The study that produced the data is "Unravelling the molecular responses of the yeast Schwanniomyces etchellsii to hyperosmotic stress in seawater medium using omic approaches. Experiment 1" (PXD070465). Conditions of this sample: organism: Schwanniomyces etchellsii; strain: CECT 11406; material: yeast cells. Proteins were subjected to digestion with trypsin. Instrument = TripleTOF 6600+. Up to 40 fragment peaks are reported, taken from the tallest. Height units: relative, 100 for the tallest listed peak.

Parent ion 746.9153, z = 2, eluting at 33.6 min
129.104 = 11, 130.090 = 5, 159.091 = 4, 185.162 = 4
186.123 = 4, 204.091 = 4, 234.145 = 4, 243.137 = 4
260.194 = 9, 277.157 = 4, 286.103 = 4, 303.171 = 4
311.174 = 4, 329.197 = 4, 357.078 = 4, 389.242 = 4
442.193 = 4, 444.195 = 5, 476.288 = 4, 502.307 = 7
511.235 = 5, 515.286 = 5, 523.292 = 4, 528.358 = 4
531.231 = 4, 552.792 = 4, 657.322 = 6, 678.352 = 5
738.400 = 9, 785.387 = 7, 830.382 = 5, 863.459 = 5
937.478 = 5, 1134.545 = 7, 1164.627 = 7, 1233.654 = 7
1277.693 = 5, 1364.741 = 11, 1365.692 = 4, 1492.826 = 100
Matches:
- KSLADYIAELELK, probability 99%
Modifications: none | Chemical formula: C68H113N15O22 | Precursor error: -1.6 ppm | Matched intensity: 59% | Bond coverage: 7 of 12 | Residues the ladder does not order: A4-D5, I7-L10, L12-K13
Labelled peaks: 129.104 (y1-H2O) | 260.194 (y2) | 389.242 (y3) | 515.286 (b5) | 552.792 (b10^2) | 678.352 (b6) | 738.400 (precursor-NH3^2) | 1164.627 (y10) | 1233.654 (b11) | 1277.693 (y11) | 1364.741 (y12) | 1492.826 (precursor)